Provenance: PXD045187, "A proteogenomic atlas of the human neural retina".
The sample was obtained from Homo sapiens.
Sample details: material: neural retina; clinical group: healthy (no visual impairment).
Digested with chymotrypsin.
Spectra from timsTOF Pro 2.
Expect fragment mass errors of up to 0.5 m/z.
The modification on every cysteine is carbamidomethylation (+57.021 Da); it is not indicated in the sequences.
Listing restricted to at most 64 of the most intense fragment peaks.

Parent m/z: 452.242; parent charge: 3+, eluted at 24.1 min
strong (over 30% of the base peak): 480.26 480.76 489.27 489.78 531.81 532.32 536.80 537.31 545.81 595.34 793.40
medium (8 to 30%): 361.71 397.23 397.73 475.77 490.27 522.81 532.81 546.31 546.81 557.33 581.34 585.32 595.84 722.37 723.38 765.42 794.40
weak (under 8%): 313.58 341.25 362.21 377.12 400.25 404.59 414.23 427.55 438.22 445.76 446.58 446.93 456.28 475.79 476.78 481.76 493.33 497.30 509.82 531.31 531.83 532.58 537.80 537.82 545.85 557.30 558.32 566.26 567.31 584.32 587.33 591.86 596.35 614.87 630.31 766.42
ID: RVAEEHAPSIVF - 0.99
Modified residues: none | Elemental formula: C61H95N17O18 | Intensity explained: 34% | Backbone bonds with an ion: 7 of 11 | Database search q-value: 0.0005 | Protein match: 26S proteasome regulatory subunit 4 (PSMC1, P62191) | Protein positions: 272-283 | Residues whose order the peaks leave open: R1-E4, P8-S9
Peaks accounted for:
361.71	b6++
397.23	b7++ or b11+++
456.28	b4
489.27	b9++
545.81	b10++
557.33	a5
585.32	b5
595.34	b11++
722.37	b6
723.38	b6 iso1
793.40	b7
794.40	b7 iso1